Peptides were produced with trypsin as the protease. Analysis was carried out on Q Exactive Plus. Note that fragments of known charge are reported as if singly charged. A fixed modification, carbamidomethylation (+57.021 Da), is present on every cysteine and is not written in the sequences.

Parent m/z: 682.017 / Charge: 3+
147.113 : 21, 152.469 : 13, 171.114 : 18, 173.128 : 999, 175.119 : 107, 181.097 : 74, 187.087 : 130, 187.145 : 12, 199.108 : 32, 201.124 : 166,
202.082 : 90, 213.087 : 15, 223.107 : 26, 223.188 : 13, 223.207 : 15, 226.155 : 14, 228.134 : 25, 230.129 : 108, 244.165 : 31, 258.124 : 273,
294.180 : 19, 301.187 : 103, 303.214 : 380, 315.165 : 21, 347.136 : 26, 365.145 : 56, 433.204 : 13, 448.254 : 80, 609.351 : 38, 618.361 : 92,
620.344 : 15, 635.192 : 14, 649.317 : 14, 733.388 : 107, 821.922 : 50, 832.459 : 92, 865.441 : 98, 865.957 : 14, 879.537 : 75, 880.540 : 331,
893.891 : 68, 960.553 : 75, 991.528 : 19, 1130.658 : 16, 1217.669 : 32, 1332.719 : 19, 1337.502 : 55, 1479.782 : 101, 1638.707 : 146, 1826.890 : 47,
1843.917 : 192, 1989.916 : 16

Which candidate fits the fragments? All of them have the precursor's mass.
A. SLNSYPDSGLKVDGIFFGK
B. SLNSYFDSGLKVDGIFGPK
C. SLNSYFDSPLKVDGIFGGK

Answer: B
Matches (b and y ions) = 7 for A, 18 for B and 11 for C.

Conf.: 0.99
Explained peaks: 147.113 [y1], 171.114 [int. GL], 173.128 [a2], 201.124 [b2], 202.082 [int. NS], 226.155 [y2-H2O], 228.134 [int. LN], 244.165 [y2], 301.187 [y3], 315.165 [b3], 347.136 [int. NSY-H2O], 365.145 [int. NSY], 448.254 [y4], 609.351 [y12++], 618.361 [y6], 733.388 [y7], 821.922 [y15++], 832.459 [y8], 865.441 [y16++], 960.553 [y9], 1130.658 [y11], 1217.669 [y12], 1332.719 [y13], 1479.782 [y14], 1826.890 [y17-NH3], 1843.917 [y17]